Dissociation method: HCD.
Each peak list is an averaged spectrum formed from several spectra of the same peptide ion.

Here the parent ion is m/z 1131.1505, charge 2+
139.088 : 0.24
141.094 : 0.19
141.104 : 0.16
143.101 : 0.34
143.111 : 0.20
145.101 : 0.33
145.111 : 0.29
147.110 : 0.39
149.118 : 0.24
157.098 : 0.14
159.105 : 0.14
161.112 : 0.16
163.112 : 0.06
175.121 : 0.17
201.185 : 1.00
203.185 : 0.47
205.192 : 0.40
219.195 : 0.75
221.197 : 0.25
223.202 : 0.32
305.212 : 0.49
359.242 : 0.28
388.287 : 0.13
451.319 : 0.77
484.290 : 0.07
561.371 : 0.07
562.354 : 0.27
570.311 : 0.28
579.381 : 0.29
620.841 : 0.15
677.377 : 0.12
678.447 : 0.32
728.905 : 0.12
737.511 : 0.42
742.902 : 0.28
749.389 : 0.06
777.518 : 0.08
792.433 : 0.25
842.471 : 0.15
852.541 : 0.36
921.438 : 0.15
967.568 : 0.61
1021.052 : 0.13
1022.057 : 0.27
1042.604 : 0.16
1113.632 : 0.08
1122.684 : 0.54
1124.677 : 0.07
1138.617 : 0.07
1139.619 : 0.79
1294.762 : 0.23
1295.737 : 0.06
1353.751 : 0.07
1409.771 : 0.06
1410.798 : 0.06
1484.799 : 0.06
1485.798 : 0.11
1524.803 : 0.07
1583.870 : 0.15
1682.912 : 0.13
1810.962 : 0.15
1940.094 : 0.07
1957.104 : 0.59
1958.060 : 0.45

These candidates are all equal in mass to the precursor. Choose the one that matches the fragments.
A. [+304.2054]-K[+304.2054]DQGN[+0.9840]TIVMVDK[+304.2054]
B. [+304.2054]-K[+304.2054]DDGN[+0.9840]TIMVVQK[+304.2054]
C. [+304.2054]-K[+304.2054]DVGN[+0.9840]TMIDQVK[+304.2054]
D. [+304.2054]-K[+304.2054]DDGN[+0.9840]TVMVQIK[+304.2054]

B

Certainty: 99%
Identified fragments:
y1 451.319
y2 579.381
y3 678.447
y4 777.518
y7 1122.684
y9 1294.762
y10 1409.771
y11 1524.803
b1 737.511
b2 852.541
b3 967.568
b5 1139.619
b6 2+ 620.841
b7 1353.751
b7 2+ 677.377
b8 1484.799
b8 2+ 742.902
b9 1583.870
b9 2+ 792.433
b10 1682.912
b11 1810.962
y2-H2O 561.371
y2-NH3 562.354
whole tag 305.212
b8 isotope 1485.798